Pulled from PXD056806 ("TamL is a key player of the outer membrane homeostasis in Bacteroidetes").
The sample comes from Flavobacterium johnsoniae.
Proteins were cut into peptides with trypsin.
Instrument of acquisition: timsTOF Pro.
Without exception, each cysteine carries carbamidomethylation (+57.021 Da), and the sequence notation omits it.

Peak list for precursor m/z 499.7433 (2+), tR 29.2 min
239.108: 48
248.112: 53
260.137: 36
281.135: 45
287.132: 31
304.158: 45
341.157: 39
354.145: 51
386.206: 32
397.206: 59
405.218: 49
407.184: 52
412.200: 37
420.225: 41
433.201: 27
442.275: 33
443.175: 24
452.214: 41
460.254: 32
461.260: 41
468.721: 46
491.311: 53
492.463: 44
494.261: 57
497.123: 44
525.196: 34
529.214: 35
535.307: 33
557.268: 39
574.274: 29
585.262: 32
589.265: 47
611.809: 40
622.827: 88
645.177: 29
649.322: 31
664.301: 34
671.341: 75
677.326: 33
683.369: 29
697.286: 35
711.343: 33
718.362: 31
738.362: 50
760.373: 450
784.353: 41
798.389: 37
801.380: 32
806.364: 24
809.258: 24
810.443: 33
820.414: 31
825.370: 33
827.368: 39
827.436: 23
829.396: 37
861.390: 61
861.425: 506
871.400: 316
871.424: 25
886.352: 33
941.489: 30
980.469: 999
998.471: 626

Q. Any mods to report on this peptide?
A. None to report.

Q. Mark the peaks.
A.
  287.13 y2-NH3
  304.16 y2
  386.21 y3-NH3
  407.18 b3-H2O
  460.25 y4
  557.27 y5-NH3
  677.33 b6-H2O
  760.37 y6
  806.36 b7-H2O
  861.43 y7

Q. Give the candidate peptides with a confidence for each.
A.
1. HTWNGVER: near certain

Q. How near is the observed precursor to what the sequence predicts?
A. Against the calculated m/z of 499.7438, the error is -0.9 ppm.

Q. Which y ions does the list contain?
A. y2, y4, y6 and y7.

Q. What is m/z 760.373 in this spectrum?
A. What appears at m/z 760.373 is y6, namely the last 6 residues (WNGVER), charge 1+.

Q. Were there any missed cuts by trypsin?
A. No missed cleavages.